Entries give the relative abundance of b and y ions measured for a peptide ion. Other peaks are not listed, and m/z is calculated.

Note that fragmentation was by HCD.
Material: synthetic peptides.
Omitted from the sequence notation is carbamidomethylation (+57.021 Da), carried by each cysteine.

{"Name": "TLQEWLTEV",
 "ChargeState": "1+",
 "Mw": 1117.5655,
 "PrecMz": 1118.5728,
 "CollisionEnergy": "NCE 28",
 "peaks": [[215.139, 20, "b2"], [343.198, 40, "b3"], [348.177, 14, "y3"], [472.240, 89, "b4"], [647.340, 22, "y5"], [658.320, 100, "b5"], [771.404, 91, "b6"], [872.451, 36, "b7"]]}

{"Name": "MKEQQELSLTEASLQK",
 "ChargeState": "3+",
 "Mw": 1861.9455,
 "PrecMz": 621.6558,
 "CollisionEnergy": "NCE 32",
 "peaks": [[147.113, 19, "y1"], [260.143, 9, "b2"], [275.171, 21, "y2"], [387.676, 10, "b6(2+)"], [388.255, 13, "y3"], [388.711, 9, "y7(2+)"], [389.185, 7, "b3"], [445.253, 2, "y8(2+)"], [475.287, 33, "y4"], [487.734, 3, "b8(2+)"], [517.244, 7, "b4"], [546.325, 54, "y5"], [645.302, 4, "b5"], [675.367, 58, "y6"], [774.345, 25, "b6"], [776.415, 100, "y7"], [887.429, 13, "b7"], [889.499, 23, "y8"], [974.461, 21, "b8"], [976.531, 42, "y9"], [1087.545, 6, "b9"]]}

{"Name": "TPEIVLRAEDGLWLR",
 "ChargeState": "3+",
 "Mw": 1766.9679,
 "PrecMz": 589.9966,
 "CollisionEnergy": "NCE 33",
 "peaks": [[175.119, 10, "y1"], [199.108, 28, "b2"], [288.203, 2, "y2"], [328.150, 11, "b3"], [441.234, 3, "b4"], [474.282, 6, "y3"], [558.301, 7, "y9(2+)"], [614.844, 21, "y10(2+)"], [644.388, 24, "y5"], [664.378, 61, "y11(2+)"], [720.920, 87, "y12(2+)"], [759.415, 6, "y6"], [785.441, 100, "y13(2+)"], [833.967, 26, "y14(2+)"], [888.457, 2, "y7"], [959.495, 4, "y8"]]}

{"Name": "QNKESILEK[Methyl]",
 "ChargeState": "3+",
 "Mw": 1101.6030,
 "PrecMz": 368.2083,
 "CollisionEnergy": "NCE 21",
 "peaks": [[161.128, 13, "y1"], [202.131, 12, "y3(2+)"], [250.627, 1, "b4(2+)"], [258.673, 4, "y4(2+)"], [290.171, 25, "y2"], [294.143, 2, "b5(2+)"], [350.685, 1, "b6(2+)"], [403.255, 100, "y3"], [430.758, 5, "y7(2+)"], [487.779, 11, "y8(2+)"], [500.246, 1, "b4"], [516.339, 11, "y4"], [587.278, 6, "b5"], [603.371, 11, "y5"], [700.362, 2, "b6"], [732.414, 5, "y6"]]}

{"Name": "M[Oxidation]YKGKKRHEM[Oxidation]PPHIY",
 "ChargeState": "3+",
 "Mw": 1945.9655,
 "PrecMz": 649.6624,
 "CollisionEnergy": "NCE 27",
 "peaks": [[182.081, 5, "y1"], [295.165, 26, "y2"], [311.106, 4, "b2"], [439.201, 2, "b3"], [454.760, 4, "b7(2+)"], [520.237, 2, "y8(2+)"], [587.811, 6, "b9(2+)"], [626.330, 6, "y5"], [661.329, 11, "b10(2+)"], [754.893, 17, "y12(2+)"], [758.382, 4, "b12(2+)"], [773.365, 4, "y6"], [818.941, 13, "y13(2+)"], [826.911, 100, "b13(2+)"], [900.472, 5, "y14(2+)"], [1039.467, 2, "y8"]]}

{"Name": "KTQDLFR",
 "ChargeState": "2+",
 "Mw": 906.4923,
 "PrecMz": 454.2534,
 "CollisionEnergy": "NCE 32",
 "peaks": [[175.119, 13, "y1"], [230.150, 4, "b2"], [322.187, 6, "y2"], [435.271, 26, "y3"], [473.235, 3, "b4"], [550.298, 19, "y4"], [678.357, 49, "y5"], [779.405, 100, "y6"]]}

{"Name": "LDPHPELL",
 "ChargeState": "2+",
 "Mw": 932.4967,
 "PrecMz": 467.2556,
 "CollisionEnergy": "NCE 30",
 "peaks": [[132.102, 45, "y1"], [229.118, 64, "b2"], [245.186, 15, "y2"], [345.166, 6, "b6(2+)"], [374.229, 2, "y3"], [463.230, 15, "b4"], [471.281, 100, "y4"], [608.340, 14, "y5"], [689.325, 22, "b6"], [705.393, 89, "y6"], [802.409, 24, "b7"], [820.420, 9, "y7"]]}

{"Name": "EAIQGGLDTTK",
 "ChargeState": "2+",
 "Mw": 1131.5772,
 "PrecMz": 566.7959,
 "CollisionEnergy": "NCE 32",
 "peaks": [[147.113, 4, "y1"], [201.087, 45, "b2"], [248.160, 8, "y2"], [314.171, 6, "b3"], [349.208, 15, "y3"], [410.214, 6, "y8(2+)"], [442.230, 1, "b4"], [464.235, 14, "y4"], [466.756, 5, "y9(2+)"], [577.319, 4, "y5"], [634.341, 14, "y6"], [691.362, 100, "y7"], [784.384, 3, "b8"], [819.421, 35, "y8"], [932.505, 12, "y9"], [1003.542, 1, "y10"]]}

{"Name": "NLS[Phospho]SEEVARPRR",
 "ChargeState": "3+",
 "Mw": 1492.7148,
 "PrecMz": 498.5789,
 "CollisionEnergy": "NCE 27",
 "peaks": [[175.119, 23, "y1"], [228.134, 45, "b2"], [328.209, 6, "y5(2+)"], [377.743, 16, "y6(2+)"], [395.133, 6, "b3"], [442.265, 17, "y7(2+)"], [506.786, 22, "y8(2+)"], [550.302, 90, "y9(2+)"], [633.801, 100, "y10(2+)"]]}

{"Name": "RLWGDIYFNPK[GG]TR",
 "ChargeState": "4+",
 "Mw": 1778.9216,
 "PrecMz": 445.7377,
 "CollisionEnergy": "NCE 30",
 "peaks": [[175.119, 4, "y1"], [228.640, 2, "b3(2+)"], [270.192, 14, "b2"], [276.167, 18, "y2"], [308.182, 39, "y4(2+)"], [314.664, 1, "b5(2+)"], [365.204, 7, "y5(2+)"], [438.738, 3, "y6(2+)"], [456.272, 12, "b3"], [513.293, 18, "b4"], [518.305, 7, "y3"], [520.270, 4, "y7(2+)"], [615.357, 79, "y4"], [628.320, 100, "b5"], [729.400, 38, "y5"], [741.404, 15, "b6"], [876.469, 19, "y6"], [904.468, 5, "b7"], [1039.532, 5, "y7"], [1051.536, 1, "b8"]]}

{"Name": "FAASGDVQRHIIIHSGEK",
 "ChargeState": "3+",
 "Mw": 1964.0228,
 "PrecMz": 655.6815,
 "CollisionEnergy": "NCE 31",
 "peaks": [[147.113, 9, "y1"], [219.113, 43, "b2"], [290.150, 8, "b3"], [333.177, 4, "y3"], [420.209, 12, "y4"], [535.262, 2, "b10(2+)"], [557.268, 15, "y5"], [591.804, 5, "b11(2+)"], [648.346, 2, "b12(2+)"], [659.373, 2, "y11(2+)"], [670.352, 12, "y6"], [708.907, 13, "y12(2+)"], [766.421, 3, "y13(2+)"], [783.436, 11, "y7"], [794.931, 20, "y14(2+)"], [838.447, 41, "y15(2+)"], [873.966, 100, "y16(2+)"], [909.484, 40, "y17(2+)"]]}